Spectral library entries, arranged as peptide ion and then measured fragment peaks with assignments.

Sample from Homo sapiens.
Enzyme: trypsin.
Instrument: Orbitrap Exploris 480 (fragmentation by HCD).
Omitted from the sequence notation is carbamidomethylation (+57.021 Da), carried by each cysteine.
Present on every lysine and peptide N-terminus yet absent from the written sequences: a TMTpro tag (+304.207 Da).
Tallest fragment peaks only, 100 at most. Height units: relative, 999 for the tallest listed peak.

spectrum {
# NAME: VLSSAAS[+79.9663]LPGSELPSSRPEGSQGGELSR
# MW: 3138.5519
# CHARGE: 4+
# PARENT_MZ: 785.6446
110.071 (140);
112.668 (33);
120.081 (38);
155.082 (70) "int. PG";
155.118 (30);
159.092 (23);
175.119 (59) "y1";
183.114 (30);
212.104 (26);
226.119 (31);
226.155 (131);
230.170 (42);
242.114 (70) "int. PGS";
305.215 (75) "cleaved tag";
323.221 (53);
328.208 (44);
343.163 (26);
353.146 (56);
371.156 (98) "int. PGSE";
372.733 (59);
375.237 (36) "y3";
388.253 (110);
388.289 (35);
404.283 (139) "b1";
434.258 (34);
451.320 (255);
451.768 (31);
456.245 (62);
466.230 (28);
484.241 (59) "int. PGSEL";
494.312 (340);
508.310 (35);
508.345 (36);
517.367 (127) "b2";
546.744 (26);
547.242 (38);
548.372 (306);
554.774 (34);
555.272 (71);
586.392 (35) "b3-18";
599.395 (29);
602.348 (80);
603.760 (77);
604.261 (121);
604.400 (96) "b3";
611.315 (25);
611.815 (61);
620.822 (24);
645.425 (279);
660.307 (38);
660.804 (61);
661.305 (73);
673.420 (134) "b4-18";
676.331 (51) "y20(3+)";
685.352 (28);
691.431 (196) "b4";
723.856 (34) "y14(2+)";
734.839 (43);
735.441 (24);
736.463 (46);
736.971 (196);
744.462 (51) "b5-18";
745.975 (76);
752.751 (50);
753.074 (42);
756.464 (34);
757.468 (36);
758.758 (29);
762.469 (209) "b5";
763.376 (30) "y15-18(2+)";
763.867 (72) "y15-17(2+)";
772.377 (638) "y15(2+)";
774.459 (25);
791.463 (28);
792.463 (44);
820.414 (29);
828.919 (233) "y16(2+)";
833.504 (72) "b6";
871.593 (53);
884.444 (26);
890.432 (77) "y9";
893.439 (91) "y17(2+)";
902.527 (349) "b7-98";
911.466 (24);
925.569 (40);
927.954 (25) "y18-18(2+)";
936.956 (159) "y18(2+)";
956.463 (42) "y19-18(2+)";
965.467 (327) "y19(2+)";
987.622 (49);
998.993 (29);
1004.990 (107) "y20-18(2+)";
1013.993 (999) "y20(2+)";
1015.610 (167) "b8-98";
1105.054 (23) "y22-98(2+)";
1116.528 (120) "y11";
1137.568 (29);
1140.573 (30) "y23-98(2+)";
1317.823 (25);
1526.718 (84) "y15-17"
}
Chance of being right: 0.99

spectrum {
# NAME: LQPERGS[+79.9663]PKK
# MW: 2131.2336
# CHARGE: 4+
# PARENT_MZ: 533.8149
230.170 (206);
232.177 (84);
233.181 (149);
305.215 (276) "cleaved tag";
388.288 (120);
390.304 (102) "a1";
418.299 (386) "b1";
435.325 (51);
451.320 (264) "y1";
464.781 (159) "b5(2+)";
479.294 (74);
490.841 (751) "y3(2+)";
493.291 (102) "b6(2+)";
504.818 (51);
509.322 (387) "precursor-98(4+)";
509.573 (402) "precursor-98(4+)+i";
513.825 (603);
514.075 (657);
518.361 (49) "a2";
527.802 (999) "b7-98(2+)";
530.365 (57);
536.807 (80);
546.358 (468) "b2";
553.863 (98) "y5-98(2+)";
602.372 (63);
619.374 (76);
619.709 (129);
621.380 (96);
625.048 (202);
625.381 (524);
631.052 (222);
631.385 (572);
641.052 (48);
641.719 (52);
654.041 (50);
658.040 (102);
721.417 (57);
744.963 (55) "y8-98(2+)";
745.459 (72) "y8-98(2+)+i";
772.454 (103) "b4";
819.541 (109);
820.540 (227);
823.555 (103);
824.561 (112);
824.992 (47);
825.568 (143);
825.995 (51);
834.501 (49);
842.489 (50);
847.994 (117);
848.989 (178);
851.498 (60);
851.999 (73);
854.507 (93);
856.500 (216);
857.001 (311);
857.500 (489);
860.510 (231);
862.519 (323);
865.507 (177);
866.008 (209);
866.506 (319);
869.518 (142);
870.520 (166);
871.520 (217);
873.508 (64);
875.009 (47);
877.018 (56);
880.004 (48);
880.510 (57);
886.524 (63);
893.463 (91);
894.460 (160);
897.471 (105);
898.471 (108);
899.478 (110);
900.479 (137);
906.483 (59);
1054.598 (96) "b7-98";
1536.837 (48);
1550.860 (89);
1551.864 (112);
1553.863 (142);
1562.878 (65);
1565.883 (69);
1568.902 (121);
1571.889 (122);
1579.863 (56);
1582.863 (70);
1586.911 (52);
1590.894 (54)
}
Chance of being right: 0.99

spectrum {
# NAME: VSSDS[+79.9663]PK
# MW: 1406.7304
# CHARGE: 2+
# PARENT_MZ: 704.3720
110.071 (52);
173.150 (20);
175.119 (42);
179.170 (26);
230.170 (166);
232.177 (43);
233.181 (92);
248.194 (22);
305.215 (272) "cleaved tag";
323.225 (19);
348.257 (39);
376.288 (175) "a1";
388.288 (115);
393.254 (17);
397.214 (32);
404.283 (414) "b1";
423.210 (34);
431.724 (22);
434.257 (28);
451.320 (171) "y1";
461.310 (29);
480.233 (20);
489.238 (31);
491.315 (124) "b2";
510.242 (25);
515.239 (21);
523.751 (26);
530.363 (21) "y2-18";
547.369 (18);
548.373 (999) "y2";
550.348 (31) "a3";
558.298 (30);
560.336 (26) "b3-18";
562.315 (57);
578.347 (66) "b3";
595.373 (29);
599.387 (23);
617.394 (184) "y3-98";
621.389 (18);
635.405 (109);
643.421 (19);
644.424 (20);
645.331 (42);
646.375 (61);
646.899 (42);
654.916 (27);
655.387 (553) "precursor-98(2+)";
664.385 (447);
675.364 (34) "b4-18";
687.328 (18);
693.373 (398) "b4";
695.367 (37) "precursor-18(2+)";
697.363 (21) "y3-18";
710.386 (18);
715.376 (43) "y3";
718.406 (20);
732.353 (103);
732.425 (54) "y4-98";
744.388 (38);
746.341 (23);
751.364 (23);
762.395 (595) "b5-98";
780.406 (135);
794.405 (23);
819.450 (55) "y5-98";
845.444 (32);
859.443 (51) "b6-98";
876.489 (19);
877.443 (32);
888.476 (35);
894.472 (24);
906.485 (233) "y6-98";
917.443 (18);
924.494 (66);
932.481 (51);
1004.461 (26) "y6";
1005.556 (72);
1077.578 (36);
1080.588 (55);
1098.613 (17);
1130.618 (22);
1131.610 (59);
1133.636 (18);
1134.620 (37);
1136.629 (41);
1137.629 (47);
1148.616 (186);
1149.618 (309);
1152.626 (176);
1153.630 (179);
1154.636 (254);
1166.635 (68);
1167.633 (131);
1170.646 (56);
1171.646 (62);
1172.651 (99);
1246.606 (21);
1247.604 (42);
1251.621 (22);
1252.611 (25)
}
Chance of being right: 0.99

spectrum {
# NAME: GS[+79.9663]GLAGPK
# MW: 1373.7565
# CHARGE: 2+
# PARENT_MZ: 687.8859
139.087 (56);
167.082 (95);
173.092 (53);
195.077 (37);
198.088 (47);
201.087 (115);
210.124 (33);
230.170 (263);
232.177 (50);
233.180 (86);
238.119 (71);
241.082 (50);
259.092 (93);
269.125 (31);
305.214 (200) "cleaved tag";
309.201 (37);
310.208 (156);
312.120 (31);
330.130 (53);
330.188 (146);
339.193 (44);
344.719 (134);
358.717 (31);
362.236 (118) "b1";
365.706 (194);
374.712 (62);
380.238 (92);
388.288 (96);
392.247 (80);
431.257 (204) "b2-98";
439.233 (87);
444.266 (37);
449.269 (71);
451.320 (489) "y1";
477.263 (215);
488.279 (105) "b3-98";
493.295 (34);
506.290 (53);
521.285 (70);
522.357 (264);
548.374 (384) "y2";
572.300 (30);
573.368 (146);
576.332 (238);
590.310 (753);
591.379 (50);
601.362 (184) "b4-98";
605.394 (518) "y3";
608.321 (157);
619.415 (304);
629.894 (48);
633.354 (35);
638.897 (999) "precursor-98(2+)";
644.406 (56);
647.902 (734);
659.368 (191);
671.346 (75) "a4";
672.401 (280) "b5-98";
676.432 (317) "y4";
677.378 (386);
690.411 (99);
699.340 (77) "b4";
720.424 (32);
729.421 (199) "b6-98";
730.408 (53);
747.429 (94);
748.416 (399);
759.467 (61);
770.377 (75) "b5";
789.516 (57) "y5";
816.492 (68);
844.487 (33);
846.538 (124) "y6";
849.466 (34);
877.457 (266);
887.526 (59);
915.558 (56) "y7-98";
972.581 (90);
978.506 (31);
1006.501 (156);
1047.626 (106);
1065.637 (31);
1077.537 (93);
1098.639 (33);
1102.655 (47);
1103.660 (53);
1104.652 (66);
1115.654 (128);
1116.651 (267);
1118.661 (144);
1119.663 (282);
1120.666 (360);
1121.669 (485);
1133.660 (59);
1134.662 (101);
1137.675 (103);
1138.676 (137);
1139.680 (166);
1217.645 (31);
1219.646 (31)
}
Chance of being right: 0.99

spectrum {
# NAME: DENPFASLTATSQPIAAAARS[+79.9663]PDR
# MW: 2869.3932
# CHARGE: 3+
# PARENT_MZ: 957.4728
110.071 (89);
112.087 (38) "imm R-17";
120.081 (81) "imm F";
136.076 (64);
169.098 (35);
173.092 (47);
175.119 (396) "y1";
183.149 (67);
211.144 (39);
217.134 (67);
227.103 (47);
230.170 (50);
255.109 (32);
284.161 (44);
305.215 (82) "cleaved tag";
316.166 (40) "int. PFA";
323.225 (57);
355.198 (43);
380.693 (219);
385.187 (51);
387.199 (270) "y3";
388.289 (34);
420.241 (165) "b1";
431.718 (54);
440.230 (125);
451.320 (132);
454.228 (182);
456.217 (73) "y4-98";
481.238 (49);
489.746 (159);
524.257 (109);
531.819 (58);
533.263 (82);
533.763 (87);
549.283 (97) "b2";
553.807 (119) "y11-98(2+)";
554.309 (151) "y11-98(2+)+i";
581.302 (52);
602.795 (59) "y11(2+)";
614.868 (33);
631.323 (78);
635.333 (35) "a3";
640.327 (59);
640.830 (71);
661.852 (31);
663.327 (999) "b3";
712.377 (37);
720.419 (35);
721.415 (38);
747.895 (34);
754.400 (42) "y7-98";
791.464 (39);
825.434 (41) "y8-98";
854.456 (33) "y17-98(2+)";
879.453 (85) "a5";
896.471 (46) "y9-98";
898.476 (46);
907.450 (204) "b5";
919.143 (44);
919.479 (96);
925.147 (359);
931.152 (132);
933.497 (51) "y19-98(2+)";
950.503 (90);
978.486 (224) "b6";
1047.503 (155) "b7-18";
1056.060 (102);
1064.586 (131);
1065.530 (97);
1066.508 (96);
1067.527 (32);
1088.597 (44);
1089.587 (101);
1106.606 (189) "y11-98";
1107.606 (218) "y11-98+i";
1113.579 (43);
1160.581 (42) "b8-18";
1168.602 (34);
1169.100 (63);
1177.604 (96);
1186.608 (33);
1204.584 (38) "y11";
1205.596 (41) "y11+i";
1235.656 (50);
1262.647 (35);
1279.660 (61) "b9";
1290.143 (32);
1291.646 (33);
1298.144 (51);
1300.653 (117);
1306.656 (76);
1307.149 (231);
1316.161 (33);
1321.677 (47);
1322.697 (75);
1406.739 (41);
1423.751 (43);
1494.785 (31);
1577.821 (32);
1595.825 (50)
}
Chance of being right: 0.99